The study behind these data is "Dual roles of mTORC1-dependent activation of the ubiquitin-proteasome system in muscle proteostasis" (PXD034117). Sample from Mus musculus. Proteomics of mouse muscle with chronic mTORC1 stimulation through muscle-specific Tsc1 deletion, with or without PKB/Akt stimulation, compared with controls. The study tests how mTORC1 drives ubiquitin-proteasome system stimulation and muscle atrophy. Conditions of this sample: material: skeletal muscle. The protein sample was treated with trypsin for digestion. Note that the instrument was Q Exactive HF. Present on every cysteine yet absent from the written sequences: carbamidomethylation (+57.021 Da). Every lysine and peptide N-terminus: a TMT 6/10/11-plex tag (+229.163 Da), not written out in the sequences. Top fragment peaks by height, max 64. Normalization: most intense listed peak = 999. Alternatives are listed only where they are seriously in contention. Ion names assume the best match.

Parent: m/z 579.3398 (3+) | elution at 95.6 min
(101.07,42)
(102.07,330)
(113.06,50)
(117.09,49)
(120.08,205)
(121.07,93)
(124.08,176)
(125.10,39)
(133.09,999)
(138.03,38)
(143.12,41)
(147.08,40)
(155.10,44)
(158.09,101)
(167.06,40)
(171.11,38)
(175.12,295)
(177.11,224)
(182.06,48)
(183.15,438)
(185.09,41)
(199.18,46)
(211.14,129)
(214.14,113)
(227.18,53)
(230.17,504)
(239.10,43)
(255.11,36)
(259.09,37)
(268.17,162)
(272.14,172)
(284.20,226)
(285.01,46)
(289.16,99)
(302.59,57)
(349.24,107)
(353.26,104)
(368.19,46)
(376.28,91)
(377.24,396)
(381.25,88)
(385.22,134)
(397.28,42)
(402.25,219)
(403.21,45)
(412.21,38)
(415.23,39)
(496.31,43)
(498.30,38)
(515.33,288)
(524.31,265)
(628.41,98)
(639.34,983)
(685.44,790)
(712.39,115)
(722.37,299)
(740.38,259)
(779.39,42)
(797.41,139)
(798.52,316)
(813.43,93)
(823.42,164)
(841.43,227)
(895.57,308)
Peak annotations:
mz,ion
639.34,b3
685.44,y6
230.17,intact tag
183.15,internal-PL-CO
377.24,b1
798.52,y7
895.57,y8
722.37,b4-H2O
175.12,y1
515.33,y4
524.31,b2
740.38,b4
841.43,b5
284.20,internal-LGL
402.25,y3
120.08,immonium F
272.14,y2-NH3
823.42,b5-H2O
268.17,internal-PLG
385.22,y3-NH3
211.14,internal-PL
712.39,a4
349.24,a1
158.09,y1-NH3
289.16,y2
628.41,y5
813.43,a5
381.25,internal-PLGL
227.18,internal-LI
199.18,internal-LI-CO
496.31,a2
397.28,internal-LGLI
143.12,internal-LG-CO
498.30,y4-NH3
171.11,internal-LG
Suggested sequence: FFDTTPLGLILNR - secure
PTMs: only the fixed ones | Formula: C79[13C]4H131N18[15N]O21 | Calculated monoisotopic mass: 1734.9871 Da | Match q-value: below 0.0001 | Source protein: ATP-binding cassette sub-family C member 9 (Abcc9, P70170) | Position in protein: 1080-1092 | Protein's organism: Mus musculus | Stretches of unproven order: none